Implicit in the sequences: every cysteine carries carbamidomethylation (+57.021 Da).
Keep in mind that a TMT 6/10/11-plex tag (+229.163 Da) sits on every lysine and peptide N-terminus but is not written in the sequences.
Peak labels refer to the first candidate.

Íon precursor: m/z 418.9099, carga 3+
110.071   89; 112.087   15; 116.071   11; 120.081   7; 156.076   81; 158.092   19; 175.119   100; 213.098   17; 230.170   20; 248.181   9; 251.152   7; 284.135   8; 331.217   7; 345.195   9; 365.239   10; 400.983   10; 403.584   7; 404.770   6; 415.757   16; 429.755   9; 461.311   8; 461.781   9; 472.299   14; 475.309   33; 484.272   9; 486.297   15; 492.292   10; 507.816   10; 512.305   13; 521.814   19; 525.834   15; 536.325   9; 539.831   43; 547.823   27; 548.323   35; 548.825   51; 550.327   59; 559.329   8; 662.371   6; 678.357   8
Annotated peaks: y1 +H at 156.076; y2 +G at 213.098; y3 +A at 284.135; b1 +D at 345.195; b2^2 +R at 251.152; b5^2 +PFI at 429.755; b6^2 +I at 486.297; b7^2 +A at 521.814; b8^2 +G at 550.327; b2-NH3 at 484.272; imm(H) at 110.071; imm(R-NH3) at 112.087; imm(F) at 120.081; whole tag at 230.170
Assignment: DRPFIIAGH 99%
Modifications: only the fixed ones | Monoisotopic mass: 1253.7083 Da | Matched intensity: 42% | Bond coverage: 6 of 8 | Observed mass: 1253.708 Da | Termini: one end was not made by the enzyme | Residues the ladder does not order: P3-I5

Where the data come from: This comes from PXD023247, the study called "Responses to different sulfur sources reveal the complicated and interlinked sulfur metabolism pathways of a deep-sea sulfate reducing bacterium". Source species: Oceanidesulfovibrio marinus. Sample details: run type: fraction series; strain: CS1; material: cells. Enzyme: trypsin. Measured on Q Exactive Plus (HCD).